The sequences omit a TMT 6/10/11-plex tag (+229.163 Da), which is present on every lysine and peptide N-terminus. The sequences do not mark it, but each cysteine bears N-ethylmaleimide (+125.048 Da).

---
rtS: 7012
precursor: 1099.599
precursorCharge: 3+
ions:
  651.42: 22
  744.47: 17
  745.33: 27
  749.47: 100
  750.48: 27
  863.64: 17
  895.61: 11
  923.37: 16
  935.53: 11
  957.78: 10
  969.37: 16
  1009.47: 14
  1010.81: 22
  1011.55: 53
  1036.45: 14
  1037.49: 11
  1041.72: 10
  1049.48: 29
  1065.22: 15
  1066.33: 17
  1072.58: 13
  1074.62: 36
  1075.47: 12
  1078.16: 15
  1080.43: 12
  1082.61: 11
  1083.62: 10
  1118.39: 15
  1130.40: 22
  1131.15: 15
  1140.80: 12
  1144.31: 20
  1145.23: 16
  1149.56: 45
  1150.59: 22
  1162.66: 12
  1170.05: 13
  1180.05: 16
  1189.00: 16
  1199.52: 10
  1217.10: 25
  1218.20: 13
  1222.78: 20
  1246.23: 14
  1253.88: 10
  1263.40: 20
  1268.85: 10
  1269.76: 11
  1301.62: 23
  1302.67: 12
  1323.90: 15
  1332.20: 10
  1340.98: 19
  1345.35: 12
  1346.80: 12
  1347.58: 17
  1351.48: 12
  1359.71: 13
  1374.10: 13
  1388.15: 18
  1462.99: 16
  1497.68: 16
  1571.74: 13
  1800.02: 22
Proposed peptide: LSADSGYIIPLPDIDPVPEEEDLGKR
Certainty: 90%
Runners-up: none in contention
Modified residues: only the fixed ones
Elemental formula: C142[13C]8H240N32[15N]2O48
Theoretical neutral mass: 3295.7593 Da
Backbone bonds with an ion: 7 of 25
Organism: Mus musculus
Observed mass: 3295.775 Da
Residues whose order the peaks leave open: L1-Y7, P10-L11, P12-D13, I14-D15, P16-V17, P18-R26
Matched peaks: y9 2+ at 651.42; y11 2+ at 749.47; y13 2+ at 863.64; b7 at 923.37; y15 2+ at 969.37; b8 at 1036.45; b8 isotope at 1037.49; y17 2+ at 1074.62; y18 2+ at 1131.15; b9 at 1149.56; b9 isotope at 1150.59; y9 at 1301.62; y9 isotope at 1302.67; b11 at 1359.71; y11 at 1497.68; b13 at 1571.74; b15 at 1800.02

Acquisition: Organism: Mus musculus. The study developed a mass spectrometric method to detect selenium incorporated into proteins in place of sulfur, focusing on thermogenic adipose tissue in mice. It examined facultative selenocysteine incorporation at cysteine sites such as UCP1 C253 and the effect of dietary selenium supplementation. Peptides were generated by digestion with trypsin. Instrument used: LTQ Orbitrap Velos. Fragmentation used: CID. Fragment m/z values are accurate only to about 0.5.